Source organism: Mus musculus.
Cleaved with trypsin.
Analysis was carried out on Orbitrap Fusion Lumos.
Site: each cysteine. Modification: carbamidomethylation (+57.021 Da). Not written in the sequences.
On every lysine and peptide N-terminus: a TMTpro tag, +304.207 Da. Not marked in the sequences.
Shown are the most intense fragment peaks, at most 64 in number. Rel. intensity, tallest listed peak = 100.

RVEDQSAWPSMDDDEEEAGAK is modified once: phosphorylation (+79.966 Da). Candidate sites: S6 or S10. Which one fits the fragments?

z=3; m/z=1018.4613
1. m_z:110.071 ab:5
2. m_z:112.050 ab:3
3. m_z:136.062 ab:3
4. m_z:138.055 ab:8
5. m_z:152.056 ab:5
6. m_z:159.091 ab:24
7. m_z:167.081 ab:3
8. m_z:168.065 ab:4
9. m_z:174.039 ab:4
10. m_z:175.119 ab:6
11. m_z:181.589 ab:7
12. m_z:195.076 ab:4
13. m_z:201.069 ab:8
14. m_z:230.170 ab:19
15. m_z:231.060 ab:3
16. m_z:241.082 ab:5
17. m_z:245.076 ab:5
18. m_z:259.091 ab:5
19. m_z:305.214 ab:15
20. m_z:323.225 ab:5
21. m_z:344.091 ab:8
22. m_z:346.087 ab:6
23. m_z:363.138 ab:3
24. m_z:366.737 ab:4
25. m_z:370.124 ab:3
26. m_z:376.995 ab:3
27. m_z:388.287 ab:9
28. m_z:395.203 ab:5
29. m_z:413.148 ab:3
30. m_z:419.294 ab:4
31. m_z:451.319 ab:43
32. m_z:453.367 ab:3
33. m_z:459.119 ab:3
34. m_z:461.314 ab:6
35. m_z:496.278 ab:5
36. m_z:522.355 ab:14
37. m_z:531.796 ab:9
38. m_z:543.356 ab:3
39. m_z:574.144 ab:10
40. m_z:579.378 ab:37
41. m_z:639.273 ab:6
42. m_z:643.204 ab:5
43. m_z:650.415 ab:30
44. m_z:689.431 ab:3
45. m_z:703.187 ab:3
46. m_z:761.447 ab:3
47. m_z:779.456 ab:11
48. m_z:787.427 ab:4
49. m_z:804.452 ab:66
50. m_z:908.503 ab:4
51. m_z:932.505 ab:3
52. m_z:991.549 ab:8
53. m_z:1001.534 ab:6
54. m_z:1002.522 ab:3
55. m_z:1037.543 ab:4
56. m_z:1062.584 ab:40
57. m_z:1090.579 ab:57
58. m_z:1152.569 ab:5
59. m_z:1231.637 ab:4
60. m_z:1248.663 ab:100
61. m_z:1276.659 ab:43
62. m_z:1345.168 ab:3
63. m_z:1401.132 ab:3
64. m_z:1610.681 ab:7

The peptide is RVEDQSAWPS[Phospho]MDDDEEEAGAK; the site is S10. Placement on S10 fits b7+ at 1090.579 and b8+ at 1276.659; placement on S6 does not.

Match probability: 99%
Ion assignments:
451.319 → y1+
522.355 → y2+
579.378 → y3+
650.415 → y4+
779.456 → y5+
908.503 → y6+
1037.543 → y7+
1152.569 → y8+
461.314 → b1+
689.431 → b3+
804.452 → b4+
932.505 → b5+
1090.579 → b7+
1276.659 → b8+
761.447 → y5-H2O+
543.356 → b2-NH3+
787.427 → b4-NH3+
1001.534 → b6-H2O+
1002.522 → b6-NH3+
1062.584 → a7+
1248.663 → a8+
231.060 → int(DD)
241.082 → int(EE-H2O)
245.076 → int(ED)
259.091 → int(EE)
346.087 → int(DDD)
159.091 → Imm-W
305.214 → cleaved tag